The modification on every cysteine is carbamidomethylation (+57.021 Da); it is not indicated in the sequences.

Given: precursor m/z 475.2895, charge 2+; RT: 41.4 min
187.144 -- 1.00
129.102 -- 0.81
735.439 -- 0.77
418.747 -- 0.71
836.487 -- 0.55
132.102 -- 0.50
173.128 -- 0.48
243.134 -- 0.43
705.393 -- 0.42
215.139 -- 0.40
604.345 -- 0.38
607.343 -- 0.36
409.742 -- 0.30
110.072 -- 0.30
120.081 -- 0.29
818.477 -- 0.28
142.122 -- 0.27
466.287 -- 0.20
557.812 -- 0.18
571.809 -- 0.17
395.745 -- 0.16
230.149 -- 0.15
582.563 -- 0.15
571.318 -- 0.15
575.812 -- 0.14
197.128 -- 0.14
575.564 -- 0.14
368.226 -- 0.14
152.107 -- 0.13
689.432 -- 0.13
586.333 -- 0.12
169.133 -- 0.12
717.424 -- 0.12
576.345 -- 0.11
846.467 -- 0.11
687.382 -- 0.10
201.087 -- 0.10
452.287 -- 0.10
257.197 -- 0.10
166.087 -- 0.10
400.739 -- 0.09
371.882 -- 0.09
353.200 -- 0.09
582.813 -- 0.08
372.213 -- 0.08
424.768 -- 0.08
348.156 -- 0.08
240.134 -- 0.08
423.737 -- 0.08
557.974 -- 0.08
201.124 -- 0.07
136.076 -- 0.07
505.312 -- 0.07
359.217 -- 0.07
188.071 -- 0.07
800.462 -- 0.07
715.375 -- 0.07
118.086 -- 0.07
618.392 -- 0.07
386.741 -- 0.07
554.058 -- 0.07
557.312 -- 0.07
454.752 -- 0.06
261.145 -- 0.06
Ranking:
1. LTKKFAEL [confident, 99%]
Mods: none
Chemical formula: C45H76N10O12
Precursor error: +0.0 ppm
Intensity explained: 55%
Protein match: Cytosolic non-specific dipeptidase (CNDP2, Q96KP4)
Protein positions: 361-368
Protein's organism: Homo sapiens
Precursor neutral mass: 948.564 Da
Assigned peaks: 120.081 (imm. F) | 132.102 (y1+) | 187.144 (a2+) | 197.128 (b2-H2O+) | 201.087 (internal AE) | 215.139 (b2+) | 230.149 (internal TK) | 243.134 (y2-H2O+) | 257.197 (internal KK) | 261.145 (y2+) | 348.156 (internal FAE) | 359.217 (y6-H2O++) | 368.226 (y6++) | 400.739 (b7-H2O++) | 409.742 (b7++) | 418.747 (y7++) | 466.287 (p-H2O++) | 505.312 (internal TKKF) | 607.343 (y5+) | 618.392 (b5+) | 689.432 (b6+) | 717.424 (y6-H2O+) | 735.439 (y6+) | 800.462 (b7-H2O+) | 818.477 (b7+) | 836.487 (y7+)

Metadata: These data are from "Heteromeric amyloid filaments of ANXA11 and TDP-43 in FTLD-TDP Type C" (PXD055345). Sample species: Homo sapiens. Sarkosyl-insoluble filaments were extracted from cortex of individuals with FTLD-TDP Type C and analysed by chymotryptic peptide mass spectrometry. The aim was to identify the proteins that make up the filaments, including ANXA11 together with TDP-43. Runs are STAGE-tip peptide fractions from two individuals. The sample: material: prefrontal cortex, sarkosyl-insoluble filament extract; clinical group: FTLD-TDP type C; extract: sarkosyl-insoluble, chymotrypsin digest; fraction: 4. Proteins were proteolysed with chymotrypsin. Spectra were acquired by HCD fragmentation; the instrument was Q Exactive Plus.